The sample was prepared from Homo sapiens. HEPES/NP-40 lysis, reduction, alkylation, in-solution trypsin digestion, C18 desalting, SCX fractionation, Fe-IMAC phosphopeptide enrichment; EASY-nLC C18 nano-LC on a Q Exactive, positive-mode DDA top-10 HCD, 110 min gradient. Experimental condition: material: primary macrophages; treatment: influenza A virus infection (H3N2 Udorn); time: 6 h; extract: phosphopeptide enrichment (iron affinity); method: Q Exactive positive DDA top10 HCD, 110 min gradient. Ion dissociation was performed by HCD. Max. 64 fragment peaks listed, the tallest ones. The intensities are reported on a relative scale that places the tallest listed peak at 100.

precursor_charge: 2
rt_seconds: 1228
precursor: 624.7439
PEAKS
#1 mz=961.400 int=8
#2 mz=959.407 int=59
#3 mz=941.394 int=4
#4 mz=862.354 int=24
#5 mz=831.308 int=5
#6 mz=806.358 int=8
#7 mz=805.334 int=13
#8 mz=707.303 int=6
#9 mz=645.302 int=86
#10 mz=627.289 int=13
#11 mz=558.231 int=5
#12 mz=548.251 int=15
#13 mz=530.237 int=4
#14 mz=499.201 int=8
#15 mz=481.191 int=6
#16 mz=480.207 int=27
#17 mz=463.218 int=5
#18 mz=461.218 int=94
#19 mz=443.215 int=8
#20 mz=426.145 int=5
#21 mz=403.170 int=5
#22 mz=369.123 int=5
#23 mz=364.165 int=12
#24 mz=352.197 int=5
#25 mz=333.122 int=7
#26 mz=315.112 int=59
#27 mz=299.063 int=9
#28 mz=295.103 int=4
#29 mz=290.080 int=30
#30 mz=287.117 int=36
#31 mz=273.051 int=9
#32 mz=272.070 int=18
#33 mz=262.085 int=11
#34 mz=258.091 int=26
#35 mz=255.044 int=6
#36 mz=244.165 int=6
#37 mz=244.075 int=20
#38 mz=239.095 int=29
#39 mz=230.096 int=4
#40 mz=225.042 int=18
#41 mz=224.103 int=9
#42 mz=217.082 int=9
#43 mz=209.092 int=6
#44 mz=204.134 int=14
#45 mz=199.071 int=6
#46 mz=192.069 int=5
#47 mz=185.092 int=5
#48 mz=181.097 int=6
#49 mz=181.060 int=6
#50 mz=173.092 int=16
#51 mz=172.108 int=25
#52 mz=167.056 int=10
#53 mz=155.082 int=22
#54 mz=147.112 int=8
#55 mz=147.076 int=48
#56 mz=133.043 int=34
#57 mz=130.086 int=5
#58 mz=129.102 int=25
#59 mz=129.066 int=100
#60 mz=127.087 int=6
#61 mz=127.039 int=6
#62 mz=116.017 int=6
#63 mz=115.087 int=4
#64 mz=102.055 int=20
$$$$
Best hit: EC(cam)PGC(cam)PSPC(cam)GK
Probability: 99%
Modified residues: carbamidomethylation on C2, carbamidomethylation on C5 and carbamidomethylation on C9; Formula: C48H77N15O18S3; Monoisotopic mass: 1247.4733 Da; Error: -0.1 ppm; Share of listed intensity explained: 58%; Bonds covered: 9 of 10; Protein match: Integrin beta-2 (ITGB2, P05107); Taxon: Homo sapiens; Precursor neutral mass: 1247.473 Da
Labelled peaks:
102.055,a1+
127.087,internal PG-CO
129.102,y1-H2O+
130.086,y1-NH3+
133.043,C(cam) immonium
147.112,y1+
155.082,internal PG
185.092,internal PS
204.134,y2+
230.096,internal C(cam)P-CO
258.091,internal C(cam)P
262.085,a2+
272.070,b2-H2O+
290.080,b2+
315.112,internal C(cam)PG
364.165,y3+
369.123,b3-H2O+
403.170,y7++
426.145,b4-H2O+
461.218,y4+
480.207,y9++
530.237,y5-H2O+
548.251,y5+
627.289,y6-H2O+
645.302,y6+
805.334,y7+
862.354,y8+
941.394,y9-H2O+
959.407,y9+